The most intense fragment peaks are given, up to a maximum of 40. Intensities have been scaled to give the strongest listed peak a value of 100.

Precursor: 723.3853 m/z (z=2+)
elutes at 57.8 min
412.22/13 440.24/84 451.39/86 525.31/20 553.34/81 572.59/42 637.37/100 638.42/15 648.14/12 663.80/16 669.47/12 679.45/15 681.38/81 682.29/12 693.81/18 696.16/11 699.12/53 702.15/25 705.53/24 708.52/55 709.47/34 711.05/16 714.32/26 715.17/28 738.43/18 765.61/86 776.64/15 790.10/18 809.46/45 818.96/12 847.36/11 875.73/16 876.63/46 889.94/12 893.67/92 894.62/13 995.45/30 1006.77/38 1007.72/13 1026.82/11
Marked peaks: y1 +K[+304.2071] 451.39, y3 +AW 708.52, y4 +G 765.61, y5 +Q 893.67, y6 +I 1006.77, y7²⁺ +H 572.59, b3 +[+42.0106]-MEH 440.24, b4 +I 553.34, b5 +Q 681.38, b6 +G 738.43, b7 +A 809.46, b8 +W 995.45, a3 412.22, a4 525.31, precursor-H2O²⁺ 714.32, b5 M+1 682.29, y5 M+1 894.62, y6 M+1 1007.72
First choice: [+42.0106]-MEHIQGAWK[+304.2071]
Match confidence: secure
Molecular formula: C59[13C]7H101N15[15N]2O17S | Precursor mass error: +7.1 ppm | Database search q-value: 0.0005 | Order taken from the database: M1-E2

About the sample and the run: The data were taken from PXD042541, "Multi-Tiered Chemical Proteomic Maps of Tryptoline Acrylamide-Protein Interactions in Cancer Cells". Origin (species): Homo sapiens. Experimental condition: strain: Ramos; material: cells. Proteolysis was carried out with trypsin. Precursor fragmentation: CID. MS2 resolution: low (0.5 m/z tolerance).